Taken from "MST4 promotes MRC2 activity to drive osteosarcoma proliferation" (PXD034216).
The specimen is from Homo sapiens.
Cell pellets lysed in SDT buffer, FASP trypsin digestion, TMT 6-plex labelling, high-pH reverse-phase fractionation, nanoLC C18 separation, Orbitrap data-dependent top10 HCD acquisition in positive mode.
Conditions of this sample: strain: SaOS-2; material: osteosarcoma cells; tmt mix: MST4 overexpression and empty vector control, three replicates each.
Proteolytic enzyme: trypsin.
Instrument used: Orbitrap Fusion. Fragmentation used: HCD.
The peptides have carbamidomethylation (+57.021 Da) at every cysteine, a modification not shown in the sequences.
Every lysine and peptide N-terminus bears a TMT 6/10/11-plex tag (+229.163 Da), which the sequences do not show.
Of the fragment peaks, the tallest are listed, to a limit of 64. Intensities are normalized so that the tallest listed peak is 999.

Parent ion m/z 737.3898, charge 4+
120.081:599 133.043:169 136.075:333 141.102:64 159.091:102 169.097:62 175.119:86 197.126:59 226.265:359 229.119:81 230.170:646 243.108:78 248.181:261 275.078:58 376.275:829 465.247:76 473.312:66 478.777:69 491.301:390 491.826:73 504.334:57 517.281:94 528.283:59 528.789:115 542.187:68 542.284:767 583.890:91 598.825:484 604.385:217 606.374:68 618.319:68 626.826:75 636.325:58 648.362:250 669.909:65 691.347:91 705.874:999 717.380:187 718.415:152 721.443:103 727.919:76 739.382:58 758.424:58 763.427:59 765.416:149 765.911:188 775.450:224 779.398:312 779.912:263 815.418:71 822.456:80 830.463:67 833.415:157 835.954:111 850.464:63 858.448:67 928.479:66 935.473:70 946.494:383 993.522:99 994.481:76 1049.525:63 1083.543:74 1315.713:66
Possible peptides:
1. TADQTSLHLVDFLVQNCGNLDK: 99%
Modifications: only the fixed ones; Molecular formula: C122[13C]8H210N32[15N]2O41S; Mass error: -0.7 ppm; Explained intensity: 63%; Bond coverage: 15 of 21; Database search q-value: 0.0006; Precursor neutral mass: 2945.530 Da; Stretches of unproven order: T1-D3, Q4-S6, V14-Q15, G18-N19
Labelled peaks: 120.081 = Imm-F; 133.043 = Imm-C(cam); 229.119 = int. LD; 230.170 = whole tag; 243.108 = int. QN; 275.078 = int. NC; 376.275 = y1; 465.247 = int. HLVD; 491.301 = y2; 517.281 = b3; 542.284 = b8++; 598.825 = b9++; 604.385 = y3; 648.362 = b10++; 705.874 = b11++; 758.424 = y5-NH3; 775.450 = y5; 779.398 = b12++; 815.418 = b6-H2O; 833.415 = b6; 835.954 = b13++; 928.479 = b7-H2O; 935.473 = y6; 946.494 = b7; 1049.525 = y7